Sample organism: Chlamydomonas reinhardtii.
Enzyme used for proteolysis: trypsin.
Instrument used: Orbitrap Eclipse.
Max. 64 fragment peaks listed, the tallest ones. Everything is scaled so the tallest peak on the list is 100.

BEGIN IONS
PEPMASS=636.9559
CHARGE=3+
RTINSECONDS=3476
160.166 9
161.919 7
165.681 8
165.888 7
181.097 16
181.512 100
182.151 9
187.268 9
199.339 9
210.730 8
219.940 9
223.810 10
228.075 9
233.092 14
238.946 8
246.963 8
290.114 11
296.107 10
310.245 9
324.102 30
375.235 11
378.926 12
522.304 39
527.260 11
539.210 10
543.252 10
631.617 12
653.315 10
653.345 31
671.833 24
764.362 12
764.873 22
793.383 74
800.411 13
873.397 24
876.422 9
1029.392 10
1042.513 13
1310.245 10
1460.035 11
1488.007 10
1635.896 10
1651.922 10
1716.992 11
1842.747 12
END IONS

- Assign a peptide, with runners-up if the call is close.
  1. YC(cam)GWGDKQNFMFISR (near certain)

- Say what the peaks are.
  y3 = 375.24, y4 = 522.30, y5 = 653.35, y6 = 800.41, y8 = 1042.51, y11 2+ = 671.83, y12 2+ = 764.87, y13 2+ = 793.38, y14 2+ = 873.40, b2 = 324.10, a2 = 296.11

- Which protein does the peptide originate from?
  Uncharacterized protein (CHLRE_12g497200v5, A8JGM3), residues 100 to 114.

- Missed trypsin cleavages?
  No cut occurred after K7, so the count is 1.

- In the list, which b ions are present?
  b2.

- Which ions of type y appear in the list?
  y3, y4, y5, y6, y8, y11, y12, y13 and y14.